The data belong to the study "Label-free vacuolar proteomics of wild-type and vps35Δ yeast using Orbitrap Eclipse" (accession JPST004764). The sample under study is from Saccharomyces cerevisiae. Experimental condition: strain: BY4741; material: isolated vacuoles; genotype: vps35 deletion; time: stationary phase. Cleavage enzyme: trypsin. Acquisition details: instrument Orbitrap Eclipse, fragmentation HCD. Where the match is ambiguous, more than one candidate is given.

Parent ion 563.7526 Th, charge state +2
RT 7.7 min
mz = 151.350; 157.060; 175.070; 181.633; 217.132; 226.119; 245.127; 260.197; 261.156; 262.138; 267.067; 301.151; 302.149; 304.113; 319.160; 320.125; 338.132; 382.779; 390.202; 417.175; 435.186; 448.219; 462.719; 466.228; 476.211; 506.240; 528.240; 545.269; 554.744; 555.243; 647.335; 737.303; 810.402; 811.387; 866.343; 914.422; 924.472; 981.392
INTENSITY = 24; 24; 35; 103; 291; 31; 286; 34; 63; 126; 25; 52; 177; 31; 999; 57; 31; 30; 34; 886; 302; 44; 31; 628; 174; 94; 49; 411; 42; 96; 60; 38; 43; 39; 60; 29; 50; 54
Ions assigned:
  261.156 y2 +NK
  390.202 y3 +E
  647.335 y5 +KE
  810.402 y6 +Y
  462.719 y7²⁺ +N
  506.240 y8²⁺ +S
  737.303 b6
  866.343 b7 +E
  175.070 a2
  554.744 precursor-H2O²⁺
  555.243 precursor-NH3²⁺
Interpretation: DSNYKEENK
Confidence in the match: very likely, 90%
Formula: C46H71N13O20
Calculated monoisotopic mass: 1125.4938 Da
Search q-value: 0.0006
Observed mass: 1125.491 Da